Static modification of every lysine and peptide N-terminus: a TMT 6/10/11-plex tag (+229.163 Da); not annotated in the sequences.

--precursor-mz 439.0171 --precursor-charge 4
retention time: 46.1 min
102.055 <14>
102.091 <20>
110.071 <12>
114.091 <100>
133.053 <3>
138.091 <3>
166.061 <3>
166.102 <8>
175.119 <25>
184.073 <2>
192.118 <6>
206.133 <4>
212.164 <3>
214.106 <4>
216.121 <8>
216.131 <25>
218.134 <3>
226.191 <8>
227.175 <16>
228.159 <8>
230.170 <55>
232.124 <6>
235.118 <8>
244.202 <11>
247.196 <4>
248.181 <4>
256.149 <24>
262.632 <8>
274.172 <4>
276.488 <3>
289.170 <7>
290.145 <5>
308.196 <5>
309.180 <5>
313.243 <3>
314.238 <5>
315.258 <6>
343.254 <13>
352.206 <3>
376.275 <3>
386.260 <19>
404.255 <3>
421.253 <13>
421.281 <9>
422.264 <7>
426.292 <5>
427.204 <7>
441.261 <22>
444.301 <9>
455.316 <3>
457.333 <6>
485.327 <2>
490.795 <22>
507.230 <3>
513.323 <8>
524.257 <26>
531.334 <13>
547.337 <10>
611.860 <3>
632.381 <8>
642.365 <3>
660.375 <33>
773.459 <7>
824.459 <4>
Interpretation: ITSEIVKPHDR, 0.99
Mods: only the fixed ones
Molecular formula: C72[13C]8H135N19[15N]2O22
Precursor mass error: +5.3 ppm
Protein match: Exosome complex component RRP45, putative (PF3D7_1364500, Q8ID62)
Protein positions: 56-66
Protein's organism: Plasmodium falciparum
Stretches of unproven order: none
Explained peaks:
E immonium	102.055
H immonium	110.071
y1	175.119
y3(2+)	214.106
whole tag	230.170
y4(2+)	262.632
y2	290.145
a1	315.258
b1	343.254
b2-H2O	426.292
y3	427.204
y5(2+)	441.261
b2	444.301
y6(2+)	490.795
y4-NH3	507.230
b3-H2O	513.323
y4	524.257
b3	531.334
y7(2+)	547.337
y8(2+)	611.860
a4	632.381
b4-H2O	642.365
b4	660.375
b5	773.459

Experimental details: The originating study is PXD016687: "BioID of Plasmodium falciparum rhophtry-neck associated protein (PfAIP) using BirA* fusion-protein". Material from Plasmodium falciparum was analysed. Recorded for this sample: material: schizont-infected erythrocytes; genotype: PfAIP-2xFKBP-GFP with mCherry-FRB-BirA* ligase; extract: streptavidin enrichment of biotinylated proteins; method: TMT labelling, nanoLC-MS/MS Q Exactive Plus, positive DDA; mixed samples: rapalog-treated and untreated. Protease used: trypsin.